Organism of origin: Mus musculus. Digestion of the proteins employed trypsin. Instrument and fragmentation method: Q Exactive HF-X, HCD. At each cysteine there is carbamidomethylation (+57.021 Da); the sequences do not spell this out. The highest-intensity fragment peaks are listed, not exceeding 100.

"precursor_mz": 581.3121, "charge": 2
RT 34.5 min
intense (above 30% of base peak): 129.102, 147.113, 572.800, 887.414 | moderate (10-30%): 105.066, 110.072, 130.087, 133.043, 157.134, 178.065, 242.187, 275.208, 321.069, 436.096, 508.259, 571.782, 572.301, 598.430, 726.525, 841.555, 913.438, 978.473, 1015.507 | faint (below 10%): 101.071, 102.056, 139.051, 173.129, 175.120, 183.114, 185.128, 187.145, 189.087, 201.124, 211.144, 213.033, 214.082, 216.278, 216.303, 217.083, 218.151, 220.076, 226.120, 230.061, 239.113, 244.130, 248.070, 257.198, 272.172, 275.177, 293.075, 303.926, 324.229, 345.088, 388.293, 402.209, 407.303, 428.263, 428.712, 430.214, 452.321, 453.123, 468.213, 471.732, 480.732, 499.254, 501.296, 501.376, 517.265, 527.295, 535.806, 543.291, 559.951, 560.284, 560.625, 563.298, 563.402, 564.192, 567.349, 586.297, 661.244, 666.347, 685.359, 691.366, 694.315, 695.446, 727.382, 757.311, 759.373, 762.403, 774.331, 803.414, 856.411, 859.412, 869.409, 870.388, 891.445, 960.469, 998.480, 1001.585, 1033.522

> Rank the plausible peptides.
- CCDKPLLKK | 99%

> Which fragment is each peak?
- y1-H2O, 129.102
- y1-NH3, 130.087
- a1, 133.043
- y1, 147.113
- internal PL, 211.144
- internal LK, 242.187
- internal DK, 244.130
- y2-H2O, 257.198
- y2, 275.208
- a2, 293.075
- b2, 321.069
- internal PLL, 324.229
- y3, 388.293
- b3, 436.096
- internal KPLL, 452.321
- b8-H2O++, 499.254
- y8++, 501.296
- y4, 501.376
- b8++, 508.259
- b4, 564.192
- p-H2O++, 572.301
- p-NH3++, 572.800
- y5, 598.430
- b5, 661.244
- y6, 726.525
- b6, 774.331
- y7, 841.555
- a7, 859.412
- b7-H2O, 869.409
- b7-NH3, 870.388
- b7, 887.414
- b8-NH3, 998.480
- y8, 1001.585
- b8, 1015.507

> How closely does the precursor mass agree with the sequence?
Taking 581.3096 as the calculated m/z, the error equals +4.4 ppm.